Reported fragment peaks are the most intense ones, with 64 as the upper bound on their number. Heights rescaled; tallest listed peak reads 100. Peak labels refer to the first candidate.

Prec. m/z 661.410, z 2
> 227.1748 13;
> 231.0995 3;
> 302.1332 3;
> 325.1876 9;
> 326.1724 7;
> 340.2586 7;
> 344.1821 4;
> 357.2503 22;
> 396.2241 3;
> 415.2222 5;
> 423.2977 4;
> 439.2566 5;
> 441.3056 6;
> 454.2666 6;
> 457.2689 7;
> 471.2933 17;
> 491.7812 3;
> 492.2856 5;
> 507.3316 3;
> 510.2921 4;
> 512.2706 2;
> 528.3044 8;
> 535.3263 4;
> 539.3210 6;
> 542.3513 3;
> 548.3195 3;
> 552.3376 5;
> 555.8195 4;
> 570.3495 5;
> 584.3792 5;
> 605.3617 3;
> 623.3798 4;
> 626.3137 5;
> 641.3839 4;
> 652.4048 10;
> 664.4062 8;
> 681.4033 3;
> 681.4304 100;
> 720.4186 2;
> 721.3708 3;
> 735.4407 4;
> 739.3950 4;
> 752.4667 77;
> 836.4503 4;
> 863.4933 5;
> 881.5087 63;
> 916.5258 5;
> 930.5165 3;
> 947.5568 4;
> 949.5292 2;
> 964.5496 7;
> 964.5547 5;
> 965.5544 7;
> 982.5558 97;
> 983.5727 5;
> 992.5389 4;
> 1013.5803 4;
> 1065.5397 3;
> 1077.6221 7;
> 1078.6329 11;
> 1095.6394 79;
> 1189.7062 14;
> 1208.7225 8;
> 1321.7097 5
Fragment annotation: 357.2503 [y3], 471.2933 [y4], 584.3792 [y5], 681.4304 [y6], 752.4667 [y7], 881.5087 [y8], 982.5558 [y9], 491.7812 [y9²⁺], 1095.6394 [y10], 548.3195 [y10²⁺], 1208.7225 [y11], 227.1748 [b2], 340.2586 [b3], 441.3056 [b4], 570.3495 [b5], 641.3839 [b6], 454.2666 [y4-NH3], 664.4062 [y6-NH3], 735.4407 [y7-NH3], 863.4933 [y8-H2O], 964.5496 [y9-H2O], 1077.6221 [y10-H2O], 539.3210 [y10-H2O²⁺], 423.2977 [b4-H2O], 552.3376 [b5-H2O], 623.3798 [b6-H2O], 947.5568 [b9-H2O], 542.3513 [a5], 652.4048 [precursor-H2O²⁺], 231.0995 [int TE], 302.1332 [int TEA], 325.1876 [int PLN], 326.1724 [int LTE-H2O], 344.1821 [int LTE], 396.2241 [int APLN], 535.3263 [int PLNPI], 965.5544 [y9-H2O M+1]
Leading candidate: ILLTEAPLNPIK [confident]
Mods: none | Share of listed intensity explained: 83% | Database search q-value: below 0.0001 | Precursor neutral mass: 1320.805 Da | Order not shown by the fragments: P10-K12

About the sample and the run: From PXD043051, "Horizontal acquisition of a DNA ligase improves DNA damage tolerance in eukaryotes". Organism(s): Adineta vaga. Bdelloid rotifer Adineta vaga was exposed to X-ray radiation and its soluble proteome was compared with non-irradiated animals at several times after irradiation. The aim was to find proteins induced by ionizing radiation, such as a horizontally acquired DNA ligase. Digestion was done with trypsin. Instrument of acquisition: timsTOF Pro.